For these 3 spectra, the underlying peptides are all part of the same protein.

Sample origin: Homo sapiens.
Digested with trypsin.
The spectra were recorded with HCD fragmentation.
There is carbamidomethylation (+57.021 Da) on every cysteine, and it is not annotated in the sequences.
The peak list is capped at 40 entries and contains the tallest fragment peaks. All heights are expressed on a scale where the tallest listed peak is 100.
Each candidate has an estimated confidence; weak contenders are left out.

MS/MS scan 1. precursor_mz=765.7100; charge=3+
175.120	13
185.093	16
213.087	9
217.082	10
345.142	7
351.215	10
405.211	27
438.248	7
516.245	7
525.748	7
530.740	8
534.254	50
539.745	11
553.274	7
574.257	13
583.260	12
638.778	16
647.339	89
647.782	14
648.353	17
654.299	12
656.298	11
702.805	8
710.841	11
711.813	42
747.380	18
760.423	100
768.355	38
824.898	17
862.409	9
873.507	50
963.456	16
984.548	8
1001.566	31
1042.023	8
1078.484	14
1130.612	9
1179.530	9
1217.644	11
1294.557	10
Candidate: DPPRSPPDSESEQLLLETER (prob. 99%)
Peak identities: [(175.120, "y_1"), (185.093, "a_2"), (213.087, "b_2"), (217.082, "internal-SE"), (345.142, "internal-SEQ"), (351.215, "internal-PPR"), (405.211, "y_3"), (438.248, "internal-PPRS"), (516.245, "y_4-H2O"), (530.740, "b_10-H2O^2"), (534.254, "y_4"), (539.745, "b_10^2"), (553.274, "b_5"), (574.257, "b_11-H2O^2"), (583.260, "b_11^2"), (638.778, "b_12-H2O^2"), (647.339, "y_5"), (647.782, "b_12^2"), (702.805, "b_13-H2O^2"), (711.813, "b_13^2"), (747.380, "b_7"), (760.423, "y_6"), (768.355, "b_14^2"), (824.898, "b_15^2"), (862.409, "b_8"), (873.507, "y_7"), (984.548, "y_8-NH3"), (1001.566, "y_8"), (1042.023, "y_18^2"), (1078.484, "b_10"), (1130.612, "y_9"), (1217.644, "y_10"), (1294.557, "b_12")]

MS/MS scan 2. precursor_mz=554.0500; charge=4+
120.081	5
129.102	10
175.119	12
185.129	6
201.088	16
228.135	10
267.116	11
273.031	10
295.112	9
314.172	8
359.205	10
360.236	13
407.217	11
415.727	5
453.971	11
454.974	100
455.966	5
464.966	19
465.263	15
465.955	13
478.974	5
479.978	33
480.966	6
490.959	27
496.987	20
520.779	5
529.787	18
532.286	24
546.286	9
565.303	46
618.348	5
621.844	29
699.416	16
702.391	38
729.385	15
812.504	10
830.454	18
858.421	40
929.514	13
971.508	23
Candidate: KLEETQELLAEVQGLGDGKR (prob. 99%)
Peak identities: [(175.119, "y_1"), (185.129, "internal-LA"), (201.088, "internal-AE"), (228.135, "internal-VQ"), (314.172, "internal-LAE"), (360.236, "y_3"), (407.217, "y_8-NH3^2"), (415.727, "y_8^2"), (465.263, "y_9^2"), (520.779, "y_10-H2O^2"), (529.787, "y_10^2"), (532.286, "y_5"), (565.303, "y_11^2"), (621.844, "y_12^2"), (702.391, "y_7"), (729.385, "b_6"), (830.454, "y_8"), (858.421, "b_7"), (929.514, "y_9"), (971.508, "b_8")]

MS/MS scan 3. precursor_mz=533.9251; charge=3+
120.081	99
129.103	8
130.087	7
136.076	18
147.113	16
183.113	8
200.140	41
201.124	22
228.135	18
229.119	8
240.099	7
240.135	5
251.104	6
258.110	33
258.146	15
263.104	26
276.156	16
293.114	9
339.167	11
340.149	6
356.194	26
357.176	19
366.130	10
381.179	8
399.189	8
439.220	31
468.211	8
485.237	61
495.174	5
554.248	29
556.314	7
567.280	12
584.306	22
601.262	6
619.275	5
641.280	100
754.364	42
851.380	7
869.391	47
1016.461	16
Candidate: NIQEVFDLSDYEK (prob. 99%)
Peak identities: [(120.081, "imm F"), (129.103, "y_1-H2O"), (130.087, "y_1-NH3"), (136.076, "imm Y"), (147.113, "y_1"), (183.113, "internal-LS-H2O"), (200.140, "a_2"), (201.124, "internal-LS"), (228.135, "b_2"), (229.119, "internal-EV"), (240.099, "internal-QE-H2O"), (258.110, "internal-QE"), (258.146, "y_2-H2O"), (263.104, "internal-FD"), (276.156, "y_2"), (293.114, "internal-YE"), (339.167, "b_3-NH3"), (356.194, "b_3"), (357.176, "internal-QEV"), (366.130, "internal-SDY"), (439.220, "y_3"), (468.211, "b_4-NH3"), (485.237, "b_4"), (495.174, "internal-SDYE"), (554.248, "y_4"), (556.314, "a_5"), (567.280, "b_5-NH3"), (584.306, "b_5"), (641.280, "y_5"), (754.364, "y_6"), (851.380, "y_7-H2O"), (869.391, "y_7"), (1016.461, "y_8")]

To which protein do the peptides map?
Pleckstrin homology domain-containing family O member 1 (PLEKHO1, Q53GL0).

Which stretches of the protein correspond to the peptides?
NIQEVFDLSDYEK (65-77), KLEETQELLAEVQGLGDGKR (315-334), DPPRSPPDSESEQLLLETER (338-357).

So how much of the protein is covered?
They cover 13% of the protein, 53 of its 409 residues.